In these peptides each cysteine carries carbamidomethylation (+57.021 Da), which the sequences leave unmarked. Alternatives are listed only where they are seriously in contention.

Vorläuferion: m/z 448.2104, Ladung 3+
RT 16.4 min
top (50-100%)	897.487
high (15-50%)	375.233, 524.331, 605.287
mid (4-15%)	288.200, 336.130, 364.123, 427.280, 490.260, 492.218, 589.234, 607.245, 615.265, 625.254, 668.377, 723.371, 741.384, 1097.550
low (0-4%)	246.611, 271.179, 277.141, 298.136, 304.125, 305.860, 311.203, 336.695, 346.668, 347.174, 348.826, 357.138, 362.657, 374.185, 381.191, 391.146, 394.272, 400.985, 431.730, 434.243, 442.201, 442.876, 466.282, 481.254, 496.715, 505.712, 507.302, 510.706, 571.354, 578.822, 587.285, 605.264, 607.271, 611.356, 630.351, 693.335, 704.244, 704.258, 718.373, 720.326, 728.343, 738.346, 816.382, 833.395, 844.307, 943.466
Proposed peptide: EDHKDLDDSIR - almost certain, 99%
Theoretical neutral mass: 1341.6161 Da; Explained intensity: 32%; Cleavages seen: 7 of 10; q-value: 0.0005; Protein match: Conserved coiled-coil domain protein (CCNA_03397, A0A0H3CBH5)
Explained peaks:
| m/z | ion |
|---|---|
| 246.611 | b4-H2O++ |
| 271.179 | y2-NH3 |
| 288.200 | y2 |
| 304.125 | b5-H2O++ |
| 364.123 | b3-H2O |
| 375.233 | y3 |
| 442.201 | p-H2O+++ |
| 481.254 | y8++ |
| 490.260 | y4 |
| 492.218 | b4-H2O |
| 605.287 | y5 |
| 607.245 | b5-H2O |
| 625.254 | b5 |
| 718.373 | y6 |
| 720.326 | b6-H2O |
| 738.346 | b6 |
| 833.395 | y7 |

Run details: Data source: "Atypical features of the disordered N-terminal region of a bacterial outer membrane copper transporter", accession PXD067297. The sample analysed here came from Caulobacter vibrioides NA1000. Sample details: strain: NA1000; medium: PYE. The peptides come from proteins digested with trypsin. Acquired on timsTOF Pro.